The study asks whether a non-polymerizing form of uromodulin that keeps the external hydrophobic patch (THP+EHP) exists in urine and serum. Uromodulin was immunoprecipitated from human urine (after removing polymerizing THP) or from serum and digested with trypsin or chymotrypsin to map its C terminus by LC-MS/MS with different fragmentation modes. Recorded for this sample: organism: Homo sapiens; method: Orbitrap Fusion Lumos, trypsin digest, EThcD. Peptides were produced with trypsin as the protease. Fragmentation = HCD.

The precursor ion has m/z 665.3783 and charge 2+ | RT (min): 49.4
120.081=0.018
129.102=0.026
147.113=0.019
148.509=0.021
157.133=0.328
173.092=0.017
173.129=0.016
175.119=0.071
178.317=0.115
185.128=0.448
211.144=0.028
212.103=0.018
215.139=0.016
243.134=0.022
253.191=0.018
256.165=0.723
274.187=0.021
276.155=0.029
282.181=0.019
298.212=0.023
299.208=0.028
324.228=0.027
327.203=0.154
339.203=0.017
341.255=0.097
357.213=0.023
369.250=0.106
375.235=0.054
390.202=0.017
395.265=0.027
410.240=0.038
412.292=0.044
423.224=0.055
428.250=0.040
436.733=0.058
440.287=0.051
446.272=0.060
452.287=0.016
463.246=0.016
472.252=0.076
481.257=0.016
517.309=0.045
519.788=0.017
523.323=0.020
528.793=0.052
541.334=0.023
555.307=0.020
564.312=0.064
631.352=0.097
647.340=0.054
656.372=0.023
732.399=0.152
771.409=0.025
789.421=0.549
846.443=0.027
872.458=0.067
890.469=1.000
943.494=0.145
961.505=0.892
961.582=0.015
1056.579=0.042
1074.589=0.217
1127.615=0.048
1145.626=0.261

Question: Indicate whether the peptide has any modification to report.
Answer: No, nothing to report.

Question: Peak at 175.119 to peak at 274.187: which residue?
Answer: Taking the difference yields 99.068, in agreement with valine (V), residue mass 99.068.

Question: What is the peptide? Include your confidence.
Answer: AIALATGTNAATVR, probability 0.99

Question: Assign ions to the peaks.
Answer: y1 +R = 175.12 | y2 +V = 274.19 | y3 +T = 375.24 | y4 +A = 446.27 | y5 +A = 517.31 | y6 +N = 631.35 | y7 +T = 732.40 | y8 +G = 789.42 | y9 +T = 890.47 | y10 +A = 961.51 | y10++ = 481.26 | y11 +L = 1074.59 | y12 +A = 1145.63 | b2 +AI = 185.13 | b3 +A = 256.17 | b4 +L = 369.25 | b5 +A = 440.29 | b6 +T = 541.33 | y8-H2O = 771.41 | y9-H2O = 872.46 | y9-H2O++ = 436.73 | y10-H2O = 943.49 | y10-H2O++ = 472.25 | y11-H2O++ = 528.79 | y12-H2O = 1127.62 | y12-H2O++ = 564.31 | b6-H2O = 523.32 | a2 = 157.13 | a4 = 341.26 | a5 = 412.29 | precursor-H2O++ = 656.37 | AT internal = 173.09 | IAL internal = 298.21 | ALAT internal = 357.21

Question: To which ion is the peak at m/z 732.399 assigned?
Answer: Identity of m/z 732.399: y7 - the last 7 residues (TNAATVR), charge 1+.